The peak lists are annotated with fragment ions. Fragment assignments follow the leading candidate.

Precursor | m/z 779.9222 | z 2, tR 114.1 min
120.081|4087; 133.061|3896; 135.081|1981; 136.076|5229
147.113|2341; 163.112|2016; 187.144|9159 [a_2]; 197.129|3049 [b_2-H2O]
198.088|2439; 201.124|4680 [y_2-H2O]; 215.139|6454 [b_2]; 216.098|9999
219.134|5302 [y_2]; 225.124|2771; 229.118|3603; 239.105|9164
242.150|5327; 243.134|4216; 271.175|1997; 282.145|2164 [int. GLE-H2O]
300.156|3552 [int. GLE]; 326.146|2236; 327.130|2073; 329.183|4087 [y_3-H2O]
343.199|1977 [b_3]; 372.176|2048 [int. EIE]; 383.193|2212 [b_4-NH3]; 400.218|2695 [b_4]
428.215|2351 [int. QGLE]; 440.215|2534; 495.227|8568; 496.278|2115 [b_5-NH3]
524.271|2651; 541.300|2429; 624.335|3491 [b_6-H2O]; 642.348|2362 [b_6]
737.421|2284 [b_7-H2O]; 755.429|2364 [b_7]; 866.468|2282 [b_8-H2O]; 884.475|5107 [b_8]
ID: TLQGLEIELQSQLS 50%; alternatively TIQGLEIELQSQLS 50%
The sequence fits with Ile and with Leu.

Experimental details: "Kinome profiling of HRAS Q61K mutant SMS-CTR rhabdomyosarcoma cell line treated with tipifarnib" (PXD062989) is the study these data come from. The sample originates from Homo sapiens. Digestion of the proteins employed trypsin. Fragment spectra were generated by HCD and measured on Q Exactive HF.